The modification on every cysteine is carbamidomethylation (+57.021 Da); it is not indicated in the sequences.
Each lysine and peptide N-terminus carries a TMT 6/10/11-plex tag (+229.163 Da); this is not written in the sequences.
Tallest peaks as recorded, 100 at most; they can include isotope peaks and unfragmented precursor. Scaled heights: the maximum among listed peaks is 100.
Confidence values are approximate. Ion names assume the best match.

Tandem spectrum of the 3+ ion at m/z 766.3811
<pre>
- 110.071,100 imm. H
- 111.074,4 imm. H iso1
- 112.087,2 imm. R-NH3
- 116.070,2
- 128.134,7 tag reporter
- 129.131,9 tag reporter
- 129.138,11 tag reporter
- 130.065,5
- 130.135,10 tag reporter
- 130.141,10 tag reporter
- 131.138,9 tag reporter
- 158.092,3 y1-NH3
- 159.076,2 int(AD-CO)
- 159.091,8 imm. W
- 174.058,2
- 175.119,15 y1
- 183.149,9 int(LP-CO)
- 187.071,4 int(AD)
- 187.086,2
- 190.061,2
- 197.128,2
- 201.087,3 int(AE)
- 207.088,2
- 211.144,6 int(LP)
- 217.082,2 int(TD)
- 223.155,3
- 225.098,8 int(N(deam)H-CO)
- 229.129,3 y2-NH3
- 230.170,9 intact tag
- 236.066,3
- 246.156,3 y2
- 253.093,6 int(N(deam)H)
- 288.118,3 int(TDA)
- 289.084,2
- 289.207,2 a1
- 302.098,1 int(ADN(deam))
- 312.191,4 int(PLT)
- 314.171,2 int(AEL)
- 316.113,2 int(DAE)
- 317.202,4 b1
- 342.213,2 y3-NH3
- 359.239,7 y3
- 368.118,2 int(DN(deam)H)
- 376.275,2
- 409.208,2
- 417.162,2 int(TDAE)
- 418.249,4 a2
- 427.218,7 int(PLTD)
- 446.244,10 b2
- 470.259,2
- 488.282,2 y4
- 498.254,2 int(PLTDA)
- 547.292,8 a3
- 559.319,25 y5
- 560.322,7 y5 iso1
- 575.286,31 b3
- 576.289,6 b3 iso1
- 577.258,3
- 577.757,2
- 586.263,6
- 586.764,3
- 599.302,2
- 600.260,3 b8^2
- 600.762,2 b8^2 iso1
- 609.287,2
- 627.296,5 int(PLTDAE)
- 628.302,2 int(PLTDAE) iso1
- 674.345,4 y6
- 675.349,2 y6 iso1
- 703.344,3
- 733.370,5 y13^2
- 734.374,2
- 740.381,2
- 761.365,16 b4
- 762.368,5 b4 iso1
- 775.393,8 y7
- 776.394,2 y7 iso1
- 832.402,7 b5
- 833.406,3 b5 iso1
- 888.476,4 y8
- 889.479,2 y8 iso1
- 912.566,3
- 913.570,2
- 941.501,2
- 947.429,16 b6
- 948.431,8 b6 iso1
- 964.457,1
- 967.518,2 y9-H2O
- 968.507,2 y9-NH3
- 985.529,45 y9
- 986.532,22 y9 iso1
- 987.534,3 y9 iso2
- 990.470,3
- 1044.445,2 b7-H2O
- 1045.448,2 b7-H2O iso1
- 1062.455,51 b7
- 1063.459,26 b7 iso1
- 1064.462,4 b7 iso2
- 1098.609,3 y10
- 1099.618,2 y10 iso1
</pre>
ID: SEEWADN(deam)HLPLTDAELAR (99%)
Elemental formula: C97[13C]4H154N25[15N]O35 | Explained intensity: 91% | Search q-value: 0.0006 | Source protein: Perilipin-3 (PLIN3, O60664) | Organism: Homo sapiens | Neutral mass: 2296.121 Da | Order not fixed by the main ion series: none

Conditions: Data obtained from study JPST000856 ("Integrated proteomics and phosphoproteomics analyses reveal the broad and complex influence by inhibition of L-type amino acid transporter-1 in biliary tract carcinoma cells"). Source organism: Homo sapiens. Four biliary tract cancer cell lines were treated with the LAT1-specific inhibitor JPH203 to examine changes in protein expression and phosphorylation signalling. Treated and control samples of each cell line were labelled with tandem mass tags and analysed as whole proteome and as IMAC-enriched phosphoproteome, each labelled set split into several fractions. Sample conditions: strain: KKU-100; material: biliary tract cancer cells; extract: whole proteome. The protein sample was treated with trypsin for digestion. Note that the instrument was Q Exactive.